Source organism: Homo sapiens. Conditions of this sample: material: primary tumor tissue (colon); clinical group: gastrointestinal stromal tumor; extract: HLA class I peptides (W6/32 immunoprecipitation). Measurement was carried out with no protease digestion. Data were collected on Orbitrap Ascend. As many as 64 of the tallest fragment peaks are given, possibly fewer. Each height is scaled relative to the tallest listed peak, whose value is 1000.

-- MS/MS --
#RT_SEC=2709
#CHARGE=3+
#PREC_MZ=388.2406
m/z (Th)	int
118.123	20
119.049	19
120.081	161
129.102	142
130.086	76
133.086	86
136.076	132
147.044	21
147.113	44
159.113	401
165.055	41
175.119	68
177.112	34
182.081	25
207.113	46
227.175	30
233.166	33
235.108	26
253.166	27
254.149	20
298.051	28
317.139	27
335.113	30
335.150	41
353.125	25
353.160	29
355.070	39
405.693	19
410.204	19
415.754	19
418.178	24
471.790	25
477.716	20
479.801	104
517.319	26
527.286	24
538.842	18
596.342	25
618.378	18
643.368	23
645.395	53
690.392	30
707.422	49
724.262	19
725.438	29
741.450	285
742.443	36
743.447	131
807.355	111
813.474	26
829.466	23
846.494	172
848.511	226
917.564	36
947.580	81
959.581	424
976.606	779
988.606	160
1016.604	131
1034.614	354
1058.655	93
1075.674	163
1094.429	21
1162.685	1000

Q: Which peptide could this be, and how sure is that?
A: SVLRSFRVAK
Match probability: 0.99

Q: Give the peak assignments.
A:
120.081  imm. F
129.102  y_1-H2O
130.086  y_1-NH3
147.113  y_1
159.113  y_3 2+
207.113  int(SF-CO)
235.108  int(SF)
479.801  y_8-H2O 2+
690.392  b_6
707.422  y_6
829.466  b_7-NH3
846.494  b_7
959.581  y_8-NH3
976.606  y_8
988.606  a_9
1016.604  b_9
1058.655  y_9-NH3
1075.674  y_9

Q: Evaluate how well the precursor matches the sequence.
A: The m/z should be 388.2400 in theory, so the error is +1.5 ppm.

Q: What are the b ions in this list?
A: b6, b7 and b9.

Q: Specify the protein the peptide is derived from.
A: WD repeat-containing protein 82 (WDR82, Q6UXN9), residues 6 to 15.